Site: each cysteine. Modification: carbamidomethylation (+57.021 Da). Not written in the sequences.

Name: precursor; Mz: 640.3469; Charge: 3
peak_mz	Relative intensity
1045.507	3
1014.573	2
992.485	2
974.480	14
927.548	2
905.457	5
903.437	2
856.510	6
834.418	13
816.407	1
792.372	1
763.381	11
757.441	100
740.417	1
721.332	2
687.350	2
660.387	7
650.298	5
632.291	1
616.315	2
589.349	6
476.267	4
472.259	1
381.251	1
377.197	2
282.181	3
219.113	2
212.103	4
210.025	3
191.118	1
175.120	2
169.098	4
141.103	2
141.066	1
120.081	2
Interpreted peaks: 175.120 is y1 +R | 377.197 is y3 +MA | 476.267 is y4 +V | 589.349 is y5 +L | 660.387 is y6 +A | 757.441 is y7 +P | 856.510 is y8 +V | 927.548 is y9 +A | 1014.573 is y10 +S | 219.113 is b2 +FA | 650.298 is b6 | 763.381 is b7 +L | 834.418 is b8 +A | 905.457 is b9 +A | 992.485 is b10 +S | 740.417 is y7-NH3 | 632.291 is b6-H2O | 816.407 is b8-H2O | 974.480 is b10-H2O | 1045.507 is b11-H2O | 191.118 is a2 | 141.103 is int. PA-CO | 169.098 is int. PA | 282.181 is int. PAL | 381.251 is int. VPAL | 120.081 is Imm-F
Rank 1: FALCSALAASAVPALVMAR, very strong, 99%
Mods: only the fixed ones; Monoisotopic mass: 1918.0169 Da; Cleavages seen: 13 of 18; Organism: Acanthamoeba castellanii; Stretches of unproven order: F1-A2, L3-A6, M17-A18

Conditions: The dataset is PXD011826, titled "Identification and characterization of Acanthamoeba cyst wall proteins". Sample: Acanthamoeba castellanii str. Neff. The sample: strain: Neff; material: purified mature cyst walls. The proteins underwent trypsin digestion.